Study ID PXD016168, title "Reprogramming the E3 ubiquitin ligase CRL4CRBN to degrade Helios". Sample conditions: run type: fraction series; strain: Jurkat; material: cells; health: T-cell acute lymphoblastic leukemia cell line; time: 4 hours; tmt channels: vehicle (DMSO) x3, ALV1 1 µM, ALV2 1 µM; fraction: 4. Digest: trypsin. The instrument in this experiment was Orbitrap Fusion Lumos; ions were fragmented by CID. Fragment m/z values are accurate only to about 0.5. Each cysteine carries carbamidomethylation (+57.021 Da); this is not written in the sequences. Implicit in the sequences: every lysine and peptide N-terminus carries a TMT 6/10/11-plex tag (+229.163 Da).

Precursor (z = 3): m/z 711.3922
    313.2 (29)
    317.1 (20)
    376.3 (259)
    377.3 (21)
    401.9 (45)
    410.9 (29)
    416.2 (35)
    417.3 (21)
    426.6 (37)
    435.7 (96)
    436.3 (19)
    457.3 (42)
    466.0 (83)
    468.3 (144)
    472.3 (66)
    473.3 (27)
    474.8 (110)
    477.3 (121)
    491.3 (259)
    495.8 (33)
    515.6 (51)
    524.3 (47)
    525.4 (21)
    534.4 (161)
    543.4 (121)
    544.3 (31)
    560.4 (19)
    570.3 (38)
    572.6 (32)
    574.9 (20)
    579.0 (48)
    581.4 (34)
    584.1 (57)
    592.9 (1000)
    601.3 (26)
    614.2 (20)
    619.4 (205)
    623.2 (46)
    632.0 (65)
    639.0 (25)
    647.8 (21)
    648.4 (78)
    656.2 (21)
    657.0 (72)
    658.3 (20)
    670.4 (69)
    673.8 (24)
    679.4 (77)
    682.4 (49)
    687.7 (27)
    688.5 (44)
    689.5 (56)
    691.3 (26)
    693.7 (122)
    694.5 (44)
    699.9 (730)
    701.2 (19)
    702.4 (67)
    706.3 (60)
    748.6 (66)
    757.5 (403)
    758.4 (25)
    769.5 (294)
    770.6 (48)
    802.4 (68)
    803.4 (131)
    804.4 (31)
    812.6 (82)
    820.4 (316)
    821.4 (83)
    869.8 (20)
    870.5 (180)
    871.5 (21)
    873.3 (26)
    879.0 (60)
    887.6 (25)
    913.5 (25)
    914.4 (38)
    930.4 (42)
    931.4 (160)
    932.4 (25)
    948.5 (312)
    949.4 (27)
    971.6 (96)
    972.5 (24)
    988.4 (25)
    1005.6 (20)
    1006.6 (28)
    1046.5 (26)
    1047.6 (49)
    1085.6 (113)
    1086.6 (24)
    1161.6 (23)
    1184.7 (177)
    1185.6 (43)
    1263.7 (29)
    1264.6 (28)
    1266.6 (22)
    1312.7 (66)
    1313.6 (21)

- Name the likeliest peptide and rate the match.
  ELPTVTTNVQNSQDK 0.99

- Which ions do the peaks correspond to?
  376.3 y(1); 377.3 y(1) M+1; 472.3 b(2); 474.8 y(6)(2+); 477.3 b(7)-H2O(2+); 491.3 y(2); 524.3 y(7)(2+); 534.4 b(8)-H2O(2+); 543.4 b(8)(2+); 581.4 y(8)(2+); 592.9 b(9)(2+); 601.3 y(3)-H2O; 619.4 y(3); 632.0 y(9)(2+); 670.4 b(4); 682.4 y(10)(2+); 706.3 y(4); 757.5 b(12)(2+); 769.5 b(5); 770.6 b(5) M+1; 803.4 y(5)-NH3; 804.4 y(5)-NH3 M+1; 812.6 b(13)-H2O(2+); 820.4 y(5); 870.5 b(6); 871.5 b(6) M+1; 887.6 y(14)(2+); 930.4 y(6)-H2O; 931.4 y(6)-NH3; 932.4 y(6)-NH3 M+1; 948.5 y(6); 949.4 y(6) M+1; 971.6 b(7); 972.5 b(7) M+1; 1047.6 y(7); 1085.6 b(8); 1086.6 b(8) M+1; 1161.6 y(8); 1184.7 b(9); 1185.6 b(9) M+1; 1312.7 b(10); 1313.6 b(10) M+1

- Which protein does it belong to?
  RAD51-associated protein 1 (RAD51AP1, Q96B01), residues 109 to 123.

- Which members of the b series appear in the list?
  b2, b4, b5, b6, b7, b8, b9, b10 and b12.